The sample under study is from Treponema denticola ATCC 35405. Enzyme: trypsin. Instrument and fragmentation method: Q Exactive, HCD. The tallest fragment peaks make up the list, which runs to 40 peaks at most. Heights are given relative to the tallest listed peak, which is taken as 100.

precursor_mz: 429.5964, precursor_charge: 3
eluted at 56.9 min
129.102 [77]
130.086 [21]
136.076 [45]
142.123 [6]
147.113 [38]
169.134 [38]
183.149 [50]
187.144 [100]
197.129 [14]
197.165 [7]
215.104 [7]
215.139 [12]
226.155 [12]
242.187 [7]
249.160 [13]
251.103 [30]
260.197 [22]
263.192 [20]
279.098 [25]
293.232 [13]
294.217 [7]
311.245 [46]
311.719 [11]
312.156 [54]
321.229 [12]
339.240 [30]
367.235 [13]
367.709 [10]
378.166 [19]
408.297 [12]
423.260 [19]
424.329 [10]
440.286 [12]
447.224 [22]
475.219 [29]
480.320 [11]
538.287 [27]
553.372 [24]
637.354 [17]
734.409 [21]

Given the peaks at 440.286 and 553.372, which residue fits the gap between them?
Difference 113.086, in line with leucine or isoleucine (L/I) (residue mass 113.084).

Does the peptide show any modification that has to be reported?
None.

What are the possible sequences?
TIKPIPVDYIK
ID confidence: very high

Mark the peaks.
m/z 129.102: y1-H2O
m/z 130.086: y1-NH3
m/z 136.076: imm(Y)
m/z 147.113: y1
m/z 187.144: a2
m/z 197.129: b2-H2O
m/z 215.139: b2
m/z 242.187: y2-H2O
m/z 260.197: y2
m/z 312.156: PVD internal
m/z 339.240: IKP internal
m/z 367.709: y6²⁺
m/z 378.166: VDY internal
m/z 423.260: y3
m/z 440.286: b4
m/z 475.219: PVDY internal
m/z 538.287: y4
m/z 553.372: b5
m/z 637.354: y5
m/z 734.409: y6

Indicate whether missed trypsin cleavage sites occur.
Missed sites: 0.

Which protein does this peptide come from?
5'-nucleotidase family protein (TDE_2257, Q73KG1), residues 519 to 529.

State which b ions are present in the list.
b2, b4 and b5.

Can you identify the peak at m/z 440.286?
Peak m/z 440.286 -> b4: the first 4 residues (TIKP), charge 1+.